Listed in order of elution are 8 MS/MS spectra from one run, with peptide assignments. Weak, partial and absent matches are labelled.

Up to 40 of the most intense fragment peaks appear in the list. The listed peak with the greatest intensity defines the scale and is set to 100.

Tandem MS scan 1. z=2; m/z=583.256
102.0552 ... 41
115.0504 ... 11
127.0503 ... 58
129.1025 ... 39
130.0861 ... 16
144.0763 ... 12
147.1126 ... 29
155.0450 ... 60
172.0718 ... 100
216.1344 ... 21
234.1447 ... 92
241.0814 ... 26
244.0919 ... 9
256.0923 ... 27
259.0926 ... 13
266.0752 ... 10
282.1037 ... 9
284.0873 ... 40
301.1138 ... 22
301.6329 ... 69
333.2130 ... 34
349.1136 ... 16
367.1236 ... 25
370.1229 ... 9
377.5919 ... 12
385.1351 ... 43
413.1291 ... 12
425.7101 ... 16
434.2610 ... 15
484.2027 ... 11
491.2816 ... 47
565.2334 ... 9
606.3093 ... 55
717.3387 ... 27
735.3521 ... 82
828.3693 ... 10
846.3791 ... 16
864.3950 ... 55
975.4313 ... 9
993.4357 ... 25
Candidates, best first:
1) GNEEEDGTVSK as its M+1 isotope, probability 99%
Mods: none | Molecular formula: C45H73N13O23 | Measured neutral mass: 1164.497 Da (M+1 peak) | Order not fixed by the main ion series: G1-N2
Assignments:
102.0552 ... 41 [Imm-E]
115.0504 ... 11 [unknown]
127.0503 ... 58 [unknown]
129.1025 ... 39 [y1-H2O]
130.0861 ... 16 [y1-NH3]
144.0763 ... 12 [a2]
147.1126 ... 29 [y1]
155.0450 ... 60 [b2-NH3]
172.0718 ... 100 [b2]
216.1344 ... 21 [y2-H2O]
234.1447 ... 92 [y2]
241.0814 ... 26 [EE-H2O internal]
244.0919 ... 9 [NE internal]
256.0923 ... 27 [unknown]
259.0926 ... 13 [EE internal]
266.0752 ... 10 [unknown]
282.1037 ... 9 [unknown]
284.0873 ... 40 [b3-NH3]
301.1138 ... 22 [b3]
301.6329 ... 69 [unknown]
333.2130 ... 34 [y3]
349.1136 ... 16 [unknown]
367.1236 ... 25 [unknown]
370.1229 ... 9 [unknown]
377.5919 ... 12 [unknown]
385.1351 ... 43 [unknown]
413.1291 ... 12 [b4-NH3]
425.7101 ... 16 [unknown]
434.2610 ... 15 [y4]
484.2027 ... 11 [unknown]
491.2816 ... 47 [y5]
565.2334 ... 9 [unknown]
606.3093 ... 55 [y6]
717.3387 ... 27 [y7-H2O]
735.3521 ... 82 [y7]
828.3693 ... 10 [unknown]
846.3791 ... 16 [y8-H2O]
864.3950 ... 55 [y8]
975.4313 ... 9 [y9-H2O]
993.4357 ... 25 [y9]

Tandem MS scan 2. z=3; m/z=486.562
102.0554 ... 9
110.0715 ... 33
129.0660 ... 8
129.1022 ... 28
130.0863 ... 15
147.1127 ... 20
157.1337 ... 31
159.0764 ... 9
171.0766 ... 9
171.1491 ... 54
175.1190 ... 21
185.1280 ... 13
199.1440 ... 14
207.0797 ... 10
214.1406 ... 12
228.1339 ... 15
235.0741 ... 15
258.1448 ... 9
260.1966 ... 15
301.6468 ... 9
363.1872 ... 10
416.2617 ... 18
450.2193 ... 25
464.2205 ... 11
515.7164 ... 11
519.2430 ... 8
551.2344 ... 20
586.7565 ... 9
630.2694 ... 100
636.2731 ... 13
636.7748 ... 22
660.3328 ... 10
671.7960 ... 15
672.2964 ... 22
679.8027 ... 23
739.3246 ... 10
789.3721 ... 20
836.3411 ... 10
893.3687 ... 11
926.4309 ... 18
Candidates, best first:
1) LAGC[+57.0215]QHEEDAAVR as its M+2 isotope, probability 99%
Mods: carbamidomethylation on C4 | Molecular formula: C58H94N20O22S | Measured neutral mass: 1456.664 Da (M+2 peak) | Order not fixed by the main ion series: G3-Q5, E8-D9, A10-V12
Assignments:
102.0554 ... 9 [Imm-E]
110.0715 ... 33 [Imm-H]
129.0660 ... 8 [unknown]
129.1022 ... 28 [unknown]
130.0863 ... 15 [unknown]
147.1127 ... 20 [unknown]
157.1337 ... 31 [a2]
159.0764 ... 9 [unknown]
171.0766 ... 9 [unknown]
171.1491 ... 54 [unknown]
175.1190 ... 21 [y1]
185.1280 ... 13 [b2]
199.1440 ... 14 [unknown]
207.0797 ... 10 [unknown]
214.1406 ... 12 [unknown]
228.1339 ... 15 [unknown]
235.0741 ... 15 [unknown]
258.1448 ... 9 [unknown]
260.1966 ... 15 [unknown]
301.6468 ... 9 [unknown]
363.1872 ... 10 [unknown]
416.2617 ... 18 [y4]
450.2193 ... 25 [unknown]
464.2205 ... 11 [unknown]
515.7164 ... 11 [unknown]
519.2430 ... 8 [unknown]
551.2344 ... 20 [unknown]
586.7565 ... 9 [unknown]
630.2694 ... 100 [unknown]
636.2731 ... 13 [y11++]
636.7748 ... 22 [y11++ iso1]
660.3328 ... 10 [y6]
671.7960 ... 15 [y12++]
672.2964 ... 22 [y12++ iso1]
679.8027 ... 23 [unknown]
739.3246 ... 10 [unknown]
789.3721 ... 20 [y7]
836.3411 ... 10 [unknown]
893.3687 ... 11 [unknown]
926.4309 ... 18 [y8]

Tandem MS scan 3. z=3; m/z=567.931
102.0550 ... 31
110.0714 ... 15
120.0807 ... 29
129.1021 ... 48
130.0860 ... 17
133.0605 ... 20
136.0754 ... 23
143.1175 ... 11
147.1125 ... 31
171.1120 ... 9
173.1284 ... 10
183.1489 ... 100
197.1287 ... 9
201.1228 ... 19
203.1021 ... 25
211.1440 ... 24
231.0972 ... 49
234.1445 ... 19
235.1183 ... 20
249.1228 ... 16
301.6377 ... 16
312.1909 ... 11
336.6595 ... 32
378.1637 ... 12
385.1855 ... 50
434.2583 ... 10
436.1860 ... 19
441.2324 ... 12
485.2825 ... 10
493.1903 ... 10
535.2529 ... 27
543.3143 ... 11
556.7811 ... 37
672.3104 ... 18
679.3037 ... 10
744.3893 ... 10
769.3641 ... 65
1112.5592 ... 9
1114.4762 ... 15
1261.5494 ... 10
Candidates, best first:
1) PITEFTEDPHVC[+57.0215]EK, probability 99%
Mods: carbamidomethylation on C12 | Molecular formula: C74H112N18O26S | Measured neutral mass: 1700.771 Da | Order not fixed by the main ion series: P1-I2, T6-D8, C12-E13
Assignments:
102.0550 ... 31 [Imm-E]
110.0714 ... 15 [Imm-H]
120.0807 ... 29 [Imm-F]
129.1021 ... 48 [y1-H2O]
130.0860 ... 17 [y1-NH3]
133.0605 ... 20 [unknown]
136.0754 ... 23 [unknown]
143.1175 ... 11 [unknown]
147.1125 ... 31 [y1]
171.1120 ... 9 [unknown]
173.1284 ... 10 [unknown]
183.1489 ... 100 [a2]
197.1287 ... 9 [unknown]
201.1228 ... 19 [unknown]
203.1021 ... 25 [TE-CO internal]
211.1440 ... 24 [b2]
231.0972 ... 49 [TE internal]
234.1445 ... 19 [unknown]
235.1183 ... 20 [PH internal]
249.1228 ... 16 [FT internal]
301.6377 ... 16 [unknown]
312.1909 ... 11 [b3]
336.6595 ... 32 [y5++]
378.1637 ... 12 [TEF internal]
385.1855 ... 50 [y6++]
434.2583 ... 10 [unknown]
436.1860 ... 19 [y3]
441.2324 ... 12 [b4]
485.2825 ... 10 [unknown]
493.1903 ... 10 [FTED internal]
535.2529 ... 27 [y4]
543.3143 ... 11 [unknown]
556.7811 ... 37 [unknown]
672.3104 ... 18 [y5]
679.3037 ... 10 [unknown]
744.3893 ... 10 [unknown]
769.3641 ... 65 [y6]
1112.5592 ... 9 [unknown]
1114.4762 ... 15 [y9]
1261.5494 ... 10 [y10]

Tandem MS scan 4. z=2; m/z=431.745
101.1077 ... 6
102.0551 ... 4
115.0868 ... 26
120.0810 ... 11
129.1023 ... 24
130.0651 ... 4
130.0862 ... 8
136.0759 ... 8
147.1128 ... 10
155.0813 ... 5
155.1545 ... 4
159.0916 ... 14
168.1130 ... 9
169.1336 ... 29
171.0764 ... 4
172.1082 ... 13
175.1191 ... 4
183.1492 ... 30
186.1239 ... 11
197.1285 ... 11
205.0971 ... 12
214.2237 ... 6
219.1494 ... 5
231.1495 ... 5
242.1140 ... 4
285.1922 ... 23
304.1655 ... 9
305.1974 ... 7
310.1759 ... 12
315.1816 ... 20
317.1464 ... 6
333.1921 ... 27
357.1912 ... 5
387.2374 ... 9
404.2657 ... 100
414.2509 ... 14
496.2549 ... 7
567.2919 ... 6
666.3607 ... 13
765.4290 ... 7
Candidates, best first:
1) PVVAWYK, probability 99%
Mods: none | Molecular formula: C44H63N9O9 | Measured neutral mass: 861.475 Da | Order not fixed by the main ion series: none
Assignments:
101.1077 ... 6 [Imm-K]
102.0551 ... 4 [unknown]
115.0868 ... 26 [unknown]
120.0810 ... 11 [unknown]
129.1023 ... 24 [y1-H2O]
130.0651 ... 4 [unknown]
130.0862 ... 8 [y1-NH3]
136.0759 ... 8 [Imm-Y]
147.1128 ... 10 [y1]
155.0813 ... 5 [unknown]
155.1545 ... 4 [unknown]
159.0916 ... 14 [Imm-W]
168.1130 ... 9 [unknown]
169.1336 ... 29 [a2]
171.0764 ... 4 [unknown]
172.1082 ... 13 [unknown]
175.1191 ... 4 [unknown]
183.1492 ... 30 [unknown]
186.1239 ... 11 [unknown]
197.1285 ... 11 [b2]
205.0971 ... 12 [unknown]
214.2237 ... 6 [unknown]
219.1494 ... 5 [unknown]
231.1495 ... 5 [unknown]
242.1140 ... 4 [unknown]
285.1922 ... 23 [unknown]
304.1655 ... 9 [unknown]
305.1974 ... 7 [unknown]
310.1759 ... 12 [y2]
315.1816 ... 20 [unknown]
317.1464 ... 6 [unknown]
333.1921 ... 27 [unknown]
357.1912 ... 5 [VAW internal]
387.2374 ... 9 [unknown]
404.2657 ... 100 [unknown]
414.2509 ... 14 [unknown]
496.2549 ... 7 [y3]
567.2919 ... 6 [y4]
666.3607 ... 13 [y5]
765.4290 ... 7 [y6]

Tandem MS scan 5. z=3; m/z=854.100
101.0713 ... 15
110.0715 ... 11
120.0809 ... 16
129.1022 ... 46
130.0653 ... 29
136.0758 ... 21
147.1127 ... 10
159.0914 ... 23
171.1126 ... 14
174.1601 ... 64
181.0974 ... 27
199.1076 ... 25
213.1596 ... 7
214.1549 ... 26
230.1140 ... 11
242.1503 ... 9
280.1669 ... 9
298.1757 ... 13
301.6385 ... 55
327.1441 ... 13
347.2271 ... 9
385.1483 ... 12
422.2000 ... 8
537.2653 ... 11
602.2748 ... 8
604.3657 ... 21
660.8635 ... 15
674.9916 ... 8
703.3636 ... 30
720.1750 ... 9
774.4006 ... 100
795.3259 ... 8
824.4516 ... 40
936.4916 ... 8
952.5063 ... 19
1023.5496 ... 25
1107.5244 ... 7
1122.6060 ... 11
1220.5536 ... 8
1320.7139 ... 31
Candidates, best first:
1) QITQTYWDTTPTVAQGYSGLSIK as its M+2 isotope, probability 90%
Mods: none | Molecular formula: C115H176N28O38 | Measured neutral mass: 2559.278 Da (M+2 peak) | Order not fixed by the main ion series: Q1-I2, T3-T10, P11-T12, G16-Y17, S18-L20, S21-I22
Assignments:
101.0713 ... 15 [a1]
110.0715 ... 11 [unknown]
120.0809 ... 16 [unknown]
129.1022 ... 46 [y1-H2O]
130.0653 ... 29 [unknown]
136.0758 ... 21 [Imm-Y]
147.1127 ... 10 [y1]
159.0914 ... 23 [Imm-W]
171.1126 ... 14 [unknown]
174.1601 ... 64 [unknown]
181.0974 ... 27 [unknown]
199.1076 ... 25 [unknown]
213.1596 ... 7 [unknown]
214.1549 ... 26 [a2]
230.1140 ... 11 [unknown]
242.1503 ... 9 [b2]
280.1669 ... 9 [PTV-H2O internal]
298.1757 ... 13 [PTV internal]
301.6385 ... 55 [unknown]
327.1441 ... 13 [unknown]
347.2271 ... 9 [y3]
385.1483 ... 12 [unknown]
422.2000 ... 8 [unknown]
537.2653 ... 11 [unknown]
602.2748 ... 8 [unknown]
604.3657 ... 21 [y6]
660.8635 ... 15 [y13++]
674.9916 ... 8 [unknown]
703.3636 ... 30 [unknown]
720.1750 ... 9 [unknown]
774.4006 ... 100 [unknown]
795.3259 ... 8 [unknown]
824.4516 ... 40 [y8]
936.4916 ... 8 [unknown]
952.5063 ... 19 [y9]
1023.5496 ... 25 [y10]
1107.5244 ... 7 [unknown]
1122.6060 ... 11 [y11]
1220.5536 ... 8 [b10-H2O]
1320.7139 ... 31 [y13]

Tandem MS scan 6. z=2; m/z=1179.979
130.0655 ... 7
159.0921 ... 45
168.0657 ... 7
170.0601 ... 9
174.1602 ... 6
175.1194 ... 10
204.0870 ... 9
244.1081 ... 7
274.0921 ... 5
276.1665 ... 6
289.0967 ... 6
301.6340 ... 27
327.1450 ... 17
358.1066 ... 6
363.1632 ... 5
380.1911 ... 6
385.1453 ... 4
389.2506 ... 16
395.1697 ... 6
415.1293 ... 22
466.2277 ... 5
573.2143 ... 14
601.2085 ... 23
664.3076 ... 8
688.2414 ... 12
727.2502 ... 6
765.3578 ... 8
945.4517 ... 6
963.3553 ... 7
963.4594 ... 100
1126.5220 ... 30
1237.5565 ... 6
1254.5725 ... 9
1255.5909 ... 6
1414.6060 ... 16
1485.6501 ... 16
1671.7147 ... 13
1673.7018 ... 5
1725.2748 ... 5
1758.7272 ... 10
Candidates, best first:
1) C[+39.9949]DVGWSGEAC[+57.0215]QYPTTC[+57.0215]DLTR, probability 70%
Measured neutral mass: 2357.943 Da
Assignments:
130.0655 ... 7 [unknown]
159.0921 ... 45 [Imm-W]
168.0657 ... 7 [unknown]
170.0601 ... 9 [unknown]
174.1602 ... 6 [unknown]
175.1194 ... 10 [y1]
204.0870 ... 9 [unknown]
244.1081 ... 7 [GW internal]
274.0921 ... 5 [unknown]
276.1665 ... 6 [y2]
289.0967 ... 6 [C[+57.0215]Q internal]
301.6340 ... 27 [unknown]
327.1450 ... 17 [unknown]
358.1066 ... 6 [b3]
363.1632 ... 5 [unknown]
380.1911 ... 6 [unknown]
385.1453 ... 4 [unknown]
389.2506 ... 16 [y3]
395.1697 ... 6 [unknown]
415.1293 ... 22 [b4]
466.2277 ... 5 [unknown]
573.2143 ... 14 [a5]
601.2085 ... 23 [b5]
664.3076 ... 8 [y5]
688.2414 ... 12 [b6]
727.2502 ... 6 [b7-H2O]
765.3578 ... 8 [y6]
945.4517 ... 6 [y8-H2O]
963.3553 ... 7 [unknown]
963.4594 ... 100 [y8]
1126.5220 ... 30 [y9]
1237.5565 ... 6 [y10-NH3]
1254.5725 ... 9 [y10]
1255.5909 ... 6 [unknown]
1414.6060 ... 16 [y11]
1485.6501 ... 16 [y12]
1671.7147 ... 13 [y14]
1673.7018 ... 5 [unknown]
1725.2748 ... 5 [unknown]
1758.7272 ... 10 [unknown]

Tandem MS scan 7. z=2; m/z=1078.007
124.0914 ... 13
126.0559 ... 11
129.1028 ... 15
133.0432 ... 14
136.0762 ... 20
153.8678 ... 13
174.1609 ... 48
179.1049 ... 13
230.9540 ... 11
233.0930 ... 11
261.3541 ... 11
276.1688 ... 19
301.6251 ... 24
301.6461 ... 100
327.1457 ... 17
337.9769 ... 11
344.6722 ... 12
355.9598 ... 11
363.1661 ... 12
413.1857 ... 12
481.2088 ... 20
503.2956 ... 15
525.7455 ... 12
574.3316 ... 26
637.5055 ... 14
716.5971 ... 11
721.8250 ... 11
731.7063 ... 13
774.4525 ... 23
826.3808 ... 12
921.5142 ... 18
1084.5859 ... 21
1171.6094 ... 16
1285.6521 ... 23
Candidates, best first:
1) YNSENNFNSYFSLANITR as its M+1 isotope, probability 85%
Mods: none | Molecular formula: C95H136N26O32 | Measured neutral mass: 2153.999 Da (M+1 peak) | Order not fixed by the main ion series: Y1-F7, S12-L13, N15-I16, T17-R18
Assignments:
124.0914 ... 13 [unknown]
126.0559 ... 11 [unknown]
129.1028 ... 15 [unknown]
133.0432 ... 14 [unknown]
136.0762 ... 20 [Imm-Y]
153.8678 ... 13 [unknown]
174.1609 ... 48 [unknown]
179.1049 ... 13 [unknown]
230.9540 ... 11 [unknown]
233.0930 ... 11 [unknown]
261.3541 ... 11 [unknown]
276.1688 ... 19 [y2]
301.6251 ... 24 [unknown]
301.6461 ... 100 [unknown]
327.1457 ... 17 [unknown]
337.9769 ... 11 [unknown]
344.6722 ... 12 [unknown]
355.9598 ... 11 [unknown]
363.1661 ... 12 [unknown]
413.1857 ... 12 [unknown]
481.2088 ... 20 [unknown]
503.2956 ... 15 [y4]
525.7455 ... 12 [unknown]
574.3316 ... 26 [y5]
637.5055 ... 14 [unknown]
716.5971 ... 11 [unknown]
721.8250 ... 11 [unknown]
731.7063 ... 13 [unknown]
774.4525 ... 23 [y7]
826.3808 ... 12 [unknown]
921.5142 ... 18 [y8]
1084.5859 ... 21 [y9]
1171.6094 ... 16 [y10]
1285.6521 ... 23 [y11]

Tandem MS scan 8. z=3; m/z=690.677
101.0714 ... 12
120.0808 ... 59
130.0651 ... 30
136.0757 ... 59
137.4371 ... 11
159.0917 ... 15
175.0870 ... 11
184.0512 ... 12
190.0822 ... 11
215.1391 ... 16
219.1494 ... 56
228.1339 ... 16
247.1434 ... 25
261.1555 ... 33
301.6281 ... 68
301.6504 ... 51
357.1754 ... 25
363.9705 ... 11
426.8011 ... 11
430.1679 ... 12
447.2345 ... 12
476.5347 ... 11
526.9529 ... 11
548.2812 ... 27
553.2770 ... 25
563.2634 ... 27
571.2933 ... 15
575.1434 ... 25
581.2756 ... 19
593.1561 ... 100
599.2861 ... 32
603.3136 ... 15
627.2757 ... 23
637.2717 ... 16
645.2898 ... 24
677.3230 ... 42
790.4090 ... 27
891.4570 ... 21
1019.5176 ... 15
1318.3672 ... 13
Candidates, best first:
1) FVLNELYN[+0.9840]GQTLETWGGK, probability 85%
Mods: deamidation on N8 | Molecular formula: C95H140N22O30 | Measured neutral mass: 2069.009 Da | Order not fixed by the main ion series: F1-V2, L3-E5, L6-G9, G16-K18
Assignments:
101.0714 ... 12 [Imm-Q]
120.0808 ... 59 [Imm-F]
130.0651 ... 30 [unknown]
136.0757 ... 59 [Imm-Y]
137.4371 ... 11 [unknown]
159.0917 ... 15 [Imm-W]
175.0870 ... 11 [unknown]
184.0512 ... 12 [unknown]
190.0822 ... 11 [unknown]
215.1391 ... 16 [unknown]
219.1494 ... 56 [a2]
228.1339 ... 16 [unknown]
247.1434 ... 25 [b2]
261.1555 ... 33 [y3]
301.6281 ... 68 [unknown]
301.6504 ... 51 [unknown]
357.1754 ... 25 [LNE internal]
363.9705 ... 11 [unknown]
426.8011 ... 11 [unknown]
430.1679 ... 12 [unknown]
447.2345 ... 12 [y4]
476.5347 ... 11 [unknown]
526.9529 ... 11 [unknown]
548.2812 ... 27 [y5]
553.2770 ... 25 [unknown]
563.2634 ... 27 [unknown]
571.2933 ... 15 [unknown]
575.1434 ... 25 [unknown]
581.2756 ... 19 [unknown]
593.1561 ... 100 [unknown]
599.2861 ... 32 [unknown]
603.3136 ... 15 [b5]
627.2757 ... 23 [unknown]
637.2717 ... 16 [unknown]
645.2898 ... 24 [unknown]
677.3230 ... 42 [y6]
790.4090 ... 27 [y7]
891.4570 ... 21 [y8]
1019.5176 ... 15 [y9]
1318.3672 ... 13 [unknown]

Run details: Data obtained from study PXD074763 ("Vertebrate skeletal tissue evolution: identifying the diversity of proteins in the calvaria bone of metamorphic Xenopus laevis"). The sample analysed here came from Xenopus laevis. Sample conditions: material: calvaria bone (frontoparietal); time: stage NF60 (metamorphic tadpole). The proteins underwent trypsin digestion. Instrument used: Q Exactive HF-X. Fragmentation used: HCD.